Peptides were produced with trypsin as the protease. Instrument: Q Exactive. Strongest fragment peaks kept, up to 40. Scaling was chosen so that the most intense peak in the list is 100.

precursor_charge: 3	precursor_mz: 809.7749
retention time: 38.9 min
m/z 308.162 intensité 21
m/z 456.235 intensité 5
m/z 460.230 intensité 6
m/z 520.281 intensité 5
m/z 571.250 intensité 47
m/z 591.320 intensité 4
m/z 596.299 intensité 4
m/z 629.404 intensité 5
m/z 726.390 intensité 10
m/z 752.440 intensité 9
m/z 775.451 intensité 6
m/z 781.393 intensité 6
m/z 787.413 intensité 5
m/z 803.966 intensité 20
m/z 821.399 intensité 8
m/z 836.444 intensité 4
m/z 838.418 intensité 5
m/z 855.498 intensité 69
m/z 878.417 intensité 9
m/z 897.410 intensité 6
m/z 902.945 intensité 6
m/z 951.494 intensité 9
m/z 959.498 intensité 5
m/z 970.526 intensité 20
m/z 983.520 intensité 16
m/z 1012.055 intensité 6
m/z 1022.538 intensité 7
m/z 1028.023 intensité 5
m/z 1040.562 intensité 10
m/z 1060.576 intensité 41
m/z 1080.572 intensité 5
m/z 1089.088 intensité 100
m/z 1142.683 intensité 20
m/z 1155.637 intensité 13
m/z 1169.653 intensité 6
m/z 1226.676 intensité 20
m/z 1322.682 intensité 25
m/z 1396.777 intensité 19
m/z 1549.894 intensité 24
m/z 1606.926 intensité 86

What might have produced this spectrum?
LHPGGPFDPLGLAK(cam)DPEQGALLK, 90%

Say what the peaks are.
571.25: PGGPFD internal, 629.40: y6, 726.39: y21 3+, 803.97: y15 2+, 821.40: b8, 855.50: y8, 970.53: y9, 1012.06: y19 2+, 1028.02: b20 2+, 1040.56: y20 2+, 1080.57: y21-NH3 2+, 1089.09: y21 2+, 1155.64: y10, 1226.68: y11, 1396.78: y13, 1606.93: y15